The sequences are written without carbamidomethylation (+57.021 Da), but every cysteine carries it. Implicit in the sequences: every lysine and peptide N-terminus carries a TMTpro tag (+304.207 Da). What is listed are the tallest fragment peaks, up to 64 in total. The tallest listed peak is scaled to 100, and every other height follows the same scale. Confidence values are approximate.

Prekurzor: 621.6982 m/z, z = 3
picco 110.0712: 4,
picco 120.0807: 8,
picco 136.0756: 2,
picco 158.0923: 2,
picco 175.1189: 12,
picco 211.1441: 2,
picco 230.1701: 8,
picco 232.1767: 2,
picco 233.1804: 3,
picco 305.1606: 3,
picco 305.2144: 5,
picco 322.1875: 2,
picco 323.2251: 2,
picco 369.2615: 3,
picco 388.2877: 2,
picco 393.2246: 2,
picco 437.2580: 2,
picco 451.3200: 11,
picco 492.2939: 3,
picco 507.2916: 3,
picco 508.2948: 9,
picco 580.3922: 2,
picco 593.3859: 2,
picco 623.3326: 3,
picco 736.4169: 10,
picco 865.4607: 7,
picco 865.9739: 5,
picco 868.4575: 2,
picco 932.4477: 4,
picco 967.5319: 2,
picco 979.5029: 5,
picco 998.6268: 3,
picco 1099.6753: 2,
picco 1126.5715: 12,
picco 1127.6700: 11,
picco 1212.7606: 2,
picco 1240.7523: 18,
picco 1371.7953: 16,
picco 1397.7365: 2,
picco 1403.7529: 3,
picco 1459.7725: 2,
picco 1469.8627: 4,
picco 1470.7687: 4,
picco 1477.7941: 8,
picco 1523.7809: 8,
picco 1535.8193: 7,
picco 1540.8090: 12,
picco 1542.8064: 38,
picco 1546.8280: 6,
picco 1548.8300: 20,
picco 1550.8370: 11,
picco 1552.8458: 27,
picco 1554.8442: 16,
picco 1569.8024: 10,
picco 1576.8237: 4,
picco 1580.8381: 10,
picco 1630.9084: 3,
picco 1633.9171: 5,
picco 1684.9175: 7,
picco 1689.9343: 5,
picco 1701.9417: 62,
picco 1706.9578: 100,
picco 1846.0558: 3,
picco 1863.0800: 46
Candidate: KFNELMVAFR
Probability: 0.99
Modified residues: only the fixed ones; Formula: C74[13C]14H141N17[15N]4O20S; Calculated monoisotopic mass: 1862.0734 Da; Error: -0.3 ppm; Intensity explained: 28%; Bond coverage: 9 of 9; Protein's organism: Rattus norvegicus; Stretches of unproven order: none
Identified fragments: 120.08: F immonium, 158.09: y1-NH3, 175.12: y1, 305.16: y2-NH3, 305.21: tag ion, 322.19: y2, 369.26: b1++, 393.22: y3, 492.29: y4, 623.33: y5, 736.42: y6, 865.46: y7, 979.50: y8, 998.63: b3, 1099.68: a4, 1126.57: y9, 1127.67: b4, 1212.76: a5, 1240.75: b5, 1371.80: b6, 1863.08: p

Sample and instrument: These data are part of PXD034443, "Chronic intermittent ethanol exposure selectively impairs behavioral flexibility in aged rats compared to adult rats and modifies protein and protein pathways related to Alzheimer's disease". The sample was prepared from Rattus norvegicus. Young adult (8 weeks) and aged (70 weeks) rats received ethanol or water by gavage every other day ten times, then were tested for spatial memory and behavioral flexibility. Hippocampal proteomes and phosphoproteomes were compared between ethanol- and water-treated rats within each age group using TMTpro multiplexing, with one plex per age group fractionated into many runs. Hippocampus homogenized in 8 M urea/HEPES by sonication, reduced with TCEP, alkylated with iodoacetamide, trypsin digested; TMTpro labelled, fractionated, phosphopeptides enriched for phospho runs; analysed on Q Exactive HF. Conditions of this sample: material: hippocampus; time: young adult (8 weeks old at start); tmt mix: ethanol gavage and water gavage rats; fraction: 22. Digestion of the proteins employed trypsin. The instrument in this experiment was Q Exactive HF.